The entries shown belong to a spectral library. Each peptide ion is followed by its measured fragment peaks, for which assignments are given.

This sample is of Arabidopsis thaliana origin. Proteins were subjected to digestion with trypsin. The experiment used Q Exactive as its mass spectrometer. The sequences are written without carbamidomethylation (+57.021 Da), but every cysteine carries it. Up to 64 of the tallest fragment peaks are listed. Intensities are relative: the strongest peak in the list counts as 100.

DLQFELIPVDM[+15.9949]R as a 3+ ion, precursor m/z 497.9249
120.082 [16.4] <immonium F>
129.067 [6.4]
129.104 [9.1]
130.087 [7.8]
147.114 [14.9]
159.114 [9.9]
169.135 [20.9]
173.130 [5.7]
175.120 [10.1] <y1>
187.110 [6.7]
197.130 [7.4]
199.181 [5.3]
201.125 [40.9] <a2>
229.122 [13.2] <b2>
231.113 [7.4]
242.152 [5.5]
249.124 [5.9]
258.158 [60.2] <y2-CH4SO>
259.109 [7.6]
272.072 [11.6]
272.125 [5.2]
274.124 [5.3]
276.136 [5.6]
277.120 [17.8]
285.157 [18.8] <y5-CH4SO 2+>
290.081 [10.8]
303.204 [26.8]
312.157 [12.3] <int. PVD>
317.156 [41.3] <y5 2+>
322.156 [36.1] <y2>
341.148 [5.1]
357.179 [22.7] <b3>
359.157 [8.5]
373.185 [14.4] <y3-CH4SO>
385.156 [14.3]
388.153 [8.8]
390.204 [10.5] <int. FEL>
403.167 [7.8]
405.177 [9.2] <int. QFE>
416.126 [6.6]
418.233 [17.8]
425.242 [5.8] <int. IPVD>
430.233 [6.4]
437.184 [16.7] <y3>
438.200 [8.6]
471.234 [5.2]
472.253 [16.5] <y4-CH4SO>
473.249 [4.6]
501.235 [5.2]
504.248 [14.9] <b4>
505.238 [10.2]
517.302 [17.8]
529.208 [6.4]
536.253 [16.7] <y4>
552.285 [5.4]
569.308 [100.0] <y5-CH4SO>
604.334 [69.7]
615.283 [9.5] <b5-H2O>
616.271 [9.8] <b5-NH3>
633.304 [89.8] <y5>
642.296 [5.0]
660.304 [8.3]
717.419 [25.9]
746.381 [9.7] <b6>
Confidence: near certain

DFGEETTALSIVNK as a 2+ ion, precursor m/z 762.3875
120.082 [28.3] <immonium F>
129.103 [12.3] <y1-H2O>
130.066 [5.8]
130.087 [5.2] <y1-NH3>
136.077 [5.9]
141.066 [2.2]
147.113 [12.0] <y1>
159.077 [6.2] <int. GE-CO>
173.129 [2.6] <int. LS-CO>
175.088 [9.1]
175.120 [6.1]
187.072 [22.6] <int. GE>
199.181 [4.0]
201.124 [5.6] <int. LS>
205.099 [4.0] <int. FG>
209.092 [3.9]
213.088 [2.2]
217.099 [4.0]
226.120 [7.4]
235.109 [100.0] <a2>
241.083 [2.4] <int. EE-H2O>
244.131 [8.0] <y2-NH3>
259.094 [6.1] <int. EE>
261.127 [2.1]
261.157 [34.7] <y2>
263.104 [42.0] <b2>
302.115 [2.3] <b3-H2O>
316.116 [16.2] <int. GEE>
320.126 [25.9] <b3>
332.102 [3.3]
334.141 [5.7] <int. FGE>
355.198 [2.1]
360.227 [33.1] <y3>
399.155 [4.3]
421.172 [5.5] <a4>
431.158 [4.2] <b4-H2O>
438.235 [4.9]
449.167 [11.1] <b4>
456.250 [2.2]
463.185 [2.4] <int. FGEE>
468.284 [5.0]
473.310 [15.4] <y4>
560.343 [32.6] <y5>
567.276 [4.0]
578.210 [2.1] <b5>
585.291 [4.5]
589.254 [2.0]
611.326 [2.2]
673.429 [22.4] <y6>
744.466 [21.2] <y7>
845.516 [23.7] <y8>
883.384 [5.3]
905.434 [4.7]
929.545 [3.9]
946.563 [30.4] <y9>
996.465 [5.0]
1057.592 [6.6] <y10-H2O>
1075.606 [22.4] <y10>
1095.531 [4.5]
1204.643 [5.8] <y11>
1238.557 [7.5]
1243.658 [2.4] <y12-H2O>
1261.668 [18.6] <y12>
1263.657 [4.3]
Confidence: near certain

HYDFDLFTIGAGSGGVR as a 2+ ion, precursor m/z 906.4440
120.082 [19.2] <immonium F>
129.103 [44.3]
130.087 [18.8]
136.077 [18.5] <immonium Y>
147.113 [33.3]
175.120 [21.5] <y1>
186.125 [21.1]
204.135 [100.0]
228.135 [29.4]
239.115 [40.7]
273.136 [83.7] <a2>
301.131 [96.0] <b2>
303.204 [87.1]
328.187 [19.9]
335.148 [31.6]
336.130 [22.0]
342.204 [18.7]
353.158 [90.0]
398.147 [30.2] <b3-H2O>
416.158 [28.3] <b3>
418.232 [65.4]
437.180 [19.1]
454.206 [43.7]
457.232 [17.8]
523.228 [20.3]
531.317 [33.6]
556.302 [21.0]
583.798 [20.0]
594.267 [23.0]
612.276 [24.7]
644.404 [46.5]
660.347 [58.7] <y8>
678.240 [29.0]
740.334 [42.1]
759.431 [39.3]
773.439 [25.8] <y9>
788.943 [26.4]
791.324 [17.5]
797.947 [31.1]
822.379 [19.1]
839.404 [62.6]
858.500 [37.3]
874.480 [56.2] <y10>
887.977 [18.2]
896.494 [22.8]
896.990 [30.0]
897.476 [34.5]
897.963 [17.7]
949.499 [18.2]
952.489 [44.4]
971.583 [42.3]
1021.558 [52.6] <y11>
1051.562 [20.9]
1070.656 [24.5]
1134.635 [51.4] <y12>
1166.587 [29.2]
1198.712 [18.9]
1249.660 [29.0] <y13>
1269.750 [18.6]
1356.779 [44.6]
1396.731 [34.3] <y14>
1457.829 [38.8]
1511.762 [84.2] <y15>
1674.824 [35.9] <y16>
Confidence: near certain

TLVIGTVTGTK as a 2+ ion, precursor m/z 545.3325
120.082 [51.2]
129.103 [79.2] <y1-H2O>
130.066 [8.1]
130.087 [24.0] <y1-NH3>
133.044 [10.8]
136.077 [32.6]
143.119 [14.7]
147.114 [43.4] <y1>
155.083 [11.0]
157.098 [8.6]
157.135 [50.3]
158.094 [9.3]
159.078 [15.7]
159.093 [10.0]
171.114 [9.2]
171.150 [44.7]
173.129 [9.6]
175.120 [47.9]
183.150 [18.8]
185.093 [7.7]
185.129 [40.4]
185.166 [32.3]
186.126 [9.1]
187.145 [100.0] <a2>
199.145 [38.4]
201.125 [12.2]
211.146 [12.0]
213.161 [12.3]
215.141 [68.2] <b2>
244.167 [13.5]
248.162 [13.2] <y2>
270.110 [37.0]
272.173 [7.8]
276.168 [15.6]
288.202 [14.6]
307.145 [21.1]
312.230 [10.7]
314.209 [14.8] <b3>
355.199 [8.2]
404.251 [11.4]
406.230 [15.4] <y4>
462.233 [13.2]
476.715 [7.7]
526.285 [8.4]
535.280 [8.6]
548.325 [8.6]
575.318 [24.6]
645.353 [9.8]
663.372 [40.4] <y7>
677.385 [35.6]
705.382 [12.0]
714.423 [24.7]
776.457 [60.2] <y8>
778.421 [24.3]
785.456 [43.7]
818.464 [8.1]
825.443 [10.0]
843.465 [38.5]
875.527 [32.3] <y9>
876.519 [10.6]
889.557 [26.5]
907.456 [22.2]
933.484 [7.9]
990.517 [18.3]
Confidence: near certain

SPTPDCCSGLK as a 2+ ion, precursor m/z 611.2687
120.082 [4.2]
129.103 [22.0] <y1-H2O>
130.087 [9.9] <y1-NH3>
136.077 [8.4]
147.114 [15.6] <y1>
153.103 [3.4]
157.098 [35.6] <a2>
158.093 [1.7]
169.135 [3.2]
171.114 [13.7] <int. GL>
173.129 [16.1]
175.120 [7.4]
181.098 [3.8] <int. PT-H2O>
185.093 [42.3] <b2>
191.119 [1.8]
197.129 [4.7]
199.109 [14.3] <int. PT>
201.124 [5.6]
213.088 [5.7] <int. PD>
217.083 [5.1]
218.152 [7.2]
224.104 [5.8]
240.134 [4.4]
241.120 [1.7]
242.115 [4.5]
258.144 [1.7] <a3>
268.131 [5.1] <b3-H2O>
286.140 [12.5] <b3>
296.126 [1.8]
298.177 [5.7]
313.152 [23.6]
317.221 [4.0] <y3>
328.099 [1.7]
353.148 [3.6]
355.071 [9.0]
373.120 [4.0] <int. PDC>
396.191 [4.1]
404.253 [7.9] <y4>
414.201 [1.8]
424.241 [1.7]
430.267 [5.0]
432.280 [1.6]
468.702 [40.6] <y8 2+>
510.224 [6.6] <y9-H2O 2+>
510.719 [3.5]
519.222 [5.8] <y9 2+>
533.153 [2.0] <int. PDCC>
564.286 [7.8] <y5>
567.753 [1.7] <y10 2+>
590.322 [1.7]
724.317 [24.7] <y6>
762.293 [7.0]
765.428 [1.6]
790.285 [4.0]
792.381 [1.8]
839.344 [26.4] <y7>
856.380 [4.2]
918.382 [4.0] <y8-H2O>
936.397 [100.0] <y8>
949.453 [2.1]
993.413 [3.7]
1020.486 [9.6]
1037.447 [18.3] <y9>
1039.426 [2.3]
Confidence: near certain